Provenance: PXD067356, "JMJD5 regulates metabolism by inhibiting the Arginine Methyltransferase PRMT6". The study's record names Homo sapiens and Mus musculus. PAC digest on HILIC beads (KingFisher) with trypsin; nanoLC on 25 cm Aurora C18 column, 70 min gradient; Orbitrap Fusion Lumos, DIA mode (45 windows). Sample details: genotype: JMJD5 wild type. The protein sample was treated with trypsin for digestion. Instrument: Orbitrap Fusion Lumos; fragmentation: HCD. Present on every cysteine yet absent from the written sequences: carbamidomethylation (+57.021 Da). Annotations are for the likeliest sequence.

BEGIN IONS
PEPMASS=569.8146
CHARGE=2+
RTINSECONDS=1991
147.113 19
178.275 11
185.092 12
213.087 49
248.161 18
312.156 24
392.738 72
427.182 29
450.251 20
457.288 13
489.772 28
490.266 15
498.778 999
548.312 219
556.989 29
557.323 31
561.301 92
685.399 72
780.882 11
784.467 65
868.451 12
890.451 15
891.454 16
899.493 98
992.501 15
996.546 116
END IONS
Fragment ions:
147.113 y1
185.092 int(PD-CO)
213.087 int(PD)
312.156 int(PDV)
392.738 y7 2+
427.182 int(PDVD)
450.251 y8 2+
457.288 y4
489.772 y9-H2O 2+
490.266 y9-NH3 2+
498.778 y9 2+
561.301 p-NH3 2+
685.399 y6
784.467 y7
899.493 y8
996.546 y9
Match: [Carbamyl]-VPDVDIRGPK
Estimated probability: 0.85
Runners-up: another sequence or form (0.15)
Molecular formula: C49H83N15O16 | Calculated monoisotopic mass: 1137.6142 Da | Precursor mass error: +0.4 ppm | Explained intensity: 82% | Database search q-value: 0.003 | Protein match: Neuroblast differentiation-associated protein AHNAK (AHNAK, Q09666) | Organism: Homo sapiens | Measured neutral mass: 1137.615 Da | Order taken from the database: D5-I6, R7-P9